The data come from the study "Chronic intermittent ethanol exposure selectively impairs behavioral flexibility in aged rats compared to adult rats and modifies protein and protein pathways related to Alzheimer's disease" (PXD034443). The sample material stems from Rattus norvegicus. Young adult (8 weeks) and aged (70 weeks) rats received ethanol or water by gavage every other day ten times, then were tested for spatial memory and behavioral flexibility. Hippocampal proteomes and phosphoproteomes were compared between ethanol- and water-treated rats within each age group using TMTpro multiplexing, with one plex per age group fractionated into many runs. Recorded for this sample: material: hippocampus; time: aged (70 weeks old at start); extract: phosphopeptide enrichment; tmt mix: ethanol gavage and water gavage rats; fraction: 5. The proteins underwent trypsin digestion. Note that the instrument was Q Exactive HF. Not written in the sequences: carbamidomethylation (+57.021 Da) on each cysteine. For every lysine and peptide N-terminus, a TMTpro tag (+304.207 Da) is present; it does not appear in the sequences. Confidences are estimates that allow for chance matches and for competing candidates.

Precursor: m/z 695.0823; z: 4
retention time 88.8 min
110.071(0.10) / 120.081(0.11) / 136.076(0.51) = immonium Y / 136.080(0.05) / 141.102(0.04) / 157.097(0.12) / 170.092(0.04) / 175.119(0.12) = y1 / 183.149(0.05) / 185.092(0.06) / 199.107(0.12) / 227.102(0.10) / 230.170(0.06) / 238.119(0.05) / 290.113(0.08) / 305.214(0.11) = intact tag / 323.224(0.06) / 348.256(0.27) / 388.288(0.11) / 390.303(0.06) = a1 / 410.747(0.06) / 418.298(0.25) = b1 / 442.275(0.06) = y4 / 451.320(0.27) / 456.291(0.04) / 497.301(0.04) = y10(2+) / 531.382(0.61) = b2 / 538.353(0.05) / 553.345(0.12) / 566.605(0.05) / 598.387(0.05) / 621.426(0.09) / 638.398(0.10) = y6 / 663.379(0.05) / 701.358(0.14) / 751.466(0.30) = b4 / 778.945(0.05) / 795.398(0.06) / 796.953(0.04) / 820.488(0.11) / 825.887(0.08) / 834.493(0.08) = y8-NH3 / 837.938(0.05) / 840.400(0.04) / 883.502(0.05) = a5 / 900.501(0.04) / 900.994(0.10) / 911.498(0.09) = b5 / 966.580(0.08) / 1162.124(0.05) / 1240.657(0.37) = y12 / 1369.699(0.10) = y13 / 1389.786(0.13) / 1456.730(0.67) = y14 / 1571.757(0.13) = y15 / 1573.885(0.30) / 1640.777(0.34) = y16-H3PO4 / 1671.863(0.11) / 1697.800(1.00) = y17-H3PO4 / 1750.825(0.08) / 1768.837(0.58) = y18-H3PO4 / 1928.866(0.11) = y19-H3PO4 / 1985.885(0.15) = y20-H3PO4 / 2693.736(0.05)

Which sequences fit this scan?
LLYGCAGS[Phospho]DSECSAAGRPVPLGR (0.95)

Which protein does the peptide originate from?
Dishevelled-binding antagonist of beta-catenin 3 (Dact3, M0R4J7), residues 543 to 565.

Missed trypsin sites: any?
Zero missed sites.

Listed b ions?
b1, b2, b4 and b5.